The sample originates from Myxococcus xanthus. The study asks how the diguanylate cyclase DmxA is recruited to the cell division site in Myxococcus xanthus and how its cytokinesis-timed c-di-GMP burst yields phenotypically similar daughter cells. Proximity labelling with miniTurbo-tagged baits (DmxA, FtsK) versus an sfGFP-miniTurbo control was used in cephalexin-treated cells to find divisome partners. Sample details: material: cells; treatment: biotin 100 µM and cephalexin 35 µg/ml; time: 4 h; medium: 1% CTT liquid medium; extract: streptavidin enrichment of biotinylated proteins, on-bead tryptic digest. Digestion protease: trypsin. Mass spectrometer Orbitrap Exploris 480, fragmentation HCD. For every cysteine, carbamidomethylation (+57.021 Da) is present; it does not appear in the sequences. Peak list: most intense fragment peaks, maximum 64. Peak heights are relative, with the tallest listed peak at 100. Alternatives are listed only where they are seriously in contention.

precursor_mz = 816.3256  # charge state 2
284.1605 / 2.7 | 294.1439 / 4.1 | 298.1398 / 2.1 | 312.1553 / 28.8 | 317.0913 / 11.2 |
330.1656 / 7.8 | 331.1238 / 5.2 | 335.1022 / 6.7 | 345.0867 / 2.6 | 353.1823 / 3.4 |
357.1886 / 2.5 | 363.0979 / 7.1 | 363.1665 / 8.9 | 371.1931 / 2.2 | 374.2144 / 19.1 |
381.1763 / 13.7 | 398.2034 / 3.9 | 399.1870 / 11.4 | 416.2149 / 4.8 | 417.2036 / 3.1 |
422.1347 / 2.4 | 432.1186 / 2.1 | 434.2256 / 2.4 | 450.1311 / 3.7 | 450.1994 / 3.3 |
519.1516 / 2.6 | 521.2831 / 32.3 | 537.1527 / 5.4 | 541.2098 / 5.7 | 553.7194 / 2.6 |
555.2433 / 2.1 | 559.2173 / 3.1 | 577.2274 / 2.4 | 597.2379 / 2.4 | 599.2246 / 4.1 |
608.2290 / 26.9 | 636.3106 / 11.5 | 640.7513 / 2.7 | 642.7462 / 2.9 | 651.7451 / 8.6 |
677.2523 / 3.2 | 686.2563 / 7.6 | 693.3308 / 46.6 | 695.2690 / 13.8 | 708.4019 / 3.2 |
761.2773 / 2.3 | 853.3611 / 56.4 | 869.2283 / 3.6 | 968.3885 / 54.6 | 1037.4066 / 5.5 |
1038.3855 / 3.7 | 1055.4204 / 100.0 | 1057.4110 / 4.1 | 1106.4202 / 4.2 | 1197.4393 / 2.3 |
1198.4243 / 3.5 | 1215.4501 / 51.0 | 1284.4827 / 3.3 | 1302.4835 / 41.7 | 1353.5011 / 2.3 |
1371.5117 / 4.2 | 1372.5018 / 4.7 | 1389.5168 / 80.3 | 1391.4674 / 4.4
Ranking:
- EISSCSDCGDFQAR (0.99)
Modifications: only the fixed ones
Formula: C63H98N20O27S2
Calculated mass: 1630.6352 Da
Error: +0.9 ppm
Intensity explained: 84%
Backbone bonds with an ion: 10 of 13
Source protein: Serine--tRNA ligase (serS, Q1DAZ4)
Species: Myxococcus xanthus
Measured neutral mass: 1630.637 Da
Order taken from the database: E1-I2, Q12-R14
Assignments:
mz,ion
374.2144,y3
521.2831,y4
636.3106,y5
693.3308,y6
853.3611,y7
968.3885,y8
1055.4204,y9
1215.4501,y10
608.2290,y10^2
1302.4835,y11
651.7451,y11^2
1389.5168,y12
330.1656,b3
577.2274,b5
357.1886,y3-17
1037.4066,y9-18
1038.3855,y9-17
1197.4393,y10-18
1198.4243,y10-17
599.2246,y10-18^2
1284.4827,y11-18
642.7462,y11-18^2
1371.5117,y12-18
686.2563,y12-18^2
312.1553,b3-18
399.1870,b4-18
559.2173,b5-18
761.2773,b7-18
317.0913,int SSC-18
335.1022,int SSC
345.0867,int CSD-18
363.0979,int CSD
422.1347,int SSCS
450.1311,int SCSD